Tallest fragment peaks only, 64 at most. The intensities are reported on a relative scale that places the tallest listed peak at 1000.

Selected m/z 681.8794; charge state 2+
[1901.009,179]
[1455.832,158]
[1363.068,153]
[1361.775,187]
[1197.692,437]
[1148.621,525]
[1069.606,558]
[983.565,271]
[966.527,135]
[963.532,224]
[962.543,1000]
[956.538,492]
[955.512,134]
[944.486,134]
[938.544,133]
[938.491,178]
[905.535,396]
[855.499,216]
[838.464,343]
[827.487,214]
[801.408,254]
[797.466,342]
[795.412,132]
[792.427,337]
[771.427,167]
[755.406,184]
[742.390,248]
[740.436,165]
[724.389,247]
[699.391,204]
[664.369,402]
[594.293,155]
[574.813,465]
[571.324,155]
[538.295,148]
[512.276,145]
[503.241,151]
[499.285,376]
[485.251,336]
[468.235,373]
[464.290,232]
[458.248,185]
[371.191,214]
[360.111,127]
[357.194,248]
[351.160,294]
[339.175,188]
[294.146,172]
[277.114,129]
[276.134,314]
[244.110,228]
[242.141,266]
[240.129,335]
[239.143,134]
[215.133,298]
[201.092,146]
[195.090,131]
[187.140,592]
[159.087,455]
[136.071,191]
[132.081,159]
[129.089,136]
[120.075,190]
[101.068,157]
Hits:
1) TLWGIQKELQF 99%
Elemental formula: C65H99N15O17
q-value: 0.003
Order not fixed by the main ion series: T1-L2
Peak assignments:
a2+	187.14
b2+	215.13
WG internal	244.11
y2-H2O+	276.13
y2-NH3+	277.11
y2+	294.15
LWG internal	357.19
ELQ internal	371.19
b4+	458.25
WGIQ internal	485.25
IQKE internal	499.29
b5+	571.32
y9++	574.81
y5+	664.37
b6+	699.39
y6+	792.43
b7+	827.49
y7+	905.54
b8-H2O+	938.49
b8+	956.54
y8+	962.54
y8+ isotope	963.53
b9+	1069.61
y9+	1148.62
b10+	1197.69

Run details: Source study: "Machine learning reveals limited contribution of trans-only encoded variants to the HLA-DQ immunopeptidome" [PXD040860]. Species sampled: Homo sapiens. Experimental condition: run type: fraction series; strain: IHW09023; material: HLA-homozygous B lymphoblastoid cells; medium: RPMI with 15% fetal bovine serum and sodium pyruvate; extract: HLA-DQ-bound peptides (SPVL3 antibody affinity eluate); fraction: RP-HPLC fraction 25. Undigested sample; no protease applied. Instrument used: TripleTOF 5600.